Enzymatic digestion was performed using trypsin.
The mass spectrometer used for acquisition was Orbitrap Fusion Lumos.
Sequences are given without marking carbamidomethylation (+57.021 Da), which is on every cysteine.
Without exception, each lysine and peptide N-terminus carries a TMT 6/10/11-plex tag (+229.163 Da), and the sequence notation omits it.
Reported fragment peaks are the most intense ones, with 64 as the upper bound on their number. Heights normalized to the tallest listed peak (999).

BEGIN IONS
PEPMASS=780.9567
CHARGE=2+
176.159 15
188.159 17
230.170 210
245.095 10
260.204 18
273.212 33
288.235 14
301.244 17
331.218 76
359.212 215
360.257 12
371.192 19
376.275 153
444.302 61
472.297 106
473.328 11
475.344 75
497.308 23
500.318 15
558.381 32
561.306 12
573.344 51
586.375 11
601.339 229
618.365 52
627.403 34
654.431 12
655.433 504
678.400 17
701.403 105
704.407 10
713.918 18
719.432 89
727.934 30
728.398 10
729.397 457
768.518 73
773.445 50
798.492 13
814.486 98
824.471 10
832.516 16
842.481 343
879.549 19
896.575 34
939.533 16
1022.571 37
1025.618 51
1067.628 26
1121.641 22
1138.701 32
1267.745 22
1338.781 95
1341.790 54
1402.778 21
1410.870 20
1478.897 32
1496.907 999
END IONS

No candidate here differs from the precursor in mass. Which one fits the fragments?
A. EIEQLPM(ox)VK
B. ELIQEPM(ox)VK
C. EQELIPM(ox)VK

Answer: A
Count of matched b and y ions: 10 for A, 7 for B and 8 for C.

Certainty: near certain, 99%
Peak labels:
230.170 → intact tag
331.218 → a1
359.212 → b1
371.192 → int IEQ
376.275 → y1
444.302 → a2
472.297 → b2
475.344 → y2
558.381 → y3-CH4SO
573.344 → a3
601.339 → b3
655.433 → y4-CH4SO
701.403 → a4
719.432 → y4
729.397 → b4
768.518 → y5-CH4SO
814.486 → a5
824.471 → b5-H2O
832.516 → y5
842.481 → b5
896.575 → y6-CH4SO
939.533 → b6
1022.571 → b7-CH4SO
1025.618 → y7-CH4SO
1121.641 → b8-CH4SO
1138.701 → y8-CH4SO